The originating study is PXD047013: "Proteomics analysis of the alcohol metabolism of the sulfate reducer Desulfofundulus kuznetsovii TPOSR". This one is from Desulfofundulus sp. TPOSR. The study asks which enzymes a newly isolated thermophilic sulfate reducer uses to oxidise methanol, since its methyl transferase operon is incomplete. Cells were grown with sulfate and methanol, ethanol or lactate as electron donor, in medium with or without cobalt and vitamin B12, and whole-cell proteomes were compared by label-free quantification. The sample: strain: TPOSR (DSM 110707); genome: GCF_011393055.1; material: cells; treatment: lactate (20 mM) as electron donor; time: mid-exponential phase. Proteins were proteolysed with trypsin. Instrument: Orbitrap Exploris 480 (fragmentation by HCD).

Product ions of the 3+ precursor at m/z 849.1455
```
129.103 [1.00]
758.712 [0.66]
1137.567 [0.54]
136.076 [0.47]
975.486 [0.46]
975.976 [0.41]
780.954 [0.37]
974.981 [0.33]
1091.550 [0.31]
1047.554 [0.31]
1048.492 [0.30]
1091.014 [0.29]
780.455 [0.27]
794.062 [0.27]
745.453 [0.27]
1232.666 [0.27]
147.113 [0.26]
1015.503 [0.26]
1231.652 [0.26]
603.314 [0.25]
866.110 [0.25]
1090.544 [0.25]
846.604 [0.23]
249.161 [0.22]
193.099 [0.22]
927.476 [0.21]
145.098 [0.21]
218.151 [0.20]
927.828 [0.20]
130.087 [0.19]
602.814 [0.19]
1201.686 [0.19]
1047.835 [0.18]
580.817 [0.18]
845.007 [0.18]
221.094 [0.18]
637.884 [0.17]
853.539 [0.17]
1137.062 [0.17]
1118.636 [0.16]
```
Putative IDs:
  YLMIRPGTDLALNYALMHVILK: 0.60
Peak identities: 129.103 y1-H2O+ | 136.076 immonium Y | 1047.554 b9+ | 1232.666 b11+ iso1 | 147.113 y1+ | 1231.652 b11+ | 249.161 a2+ | 130.087 y1-NH3+ | 1201.686 y10+ | 580.817 b10++ | 853.539 y7+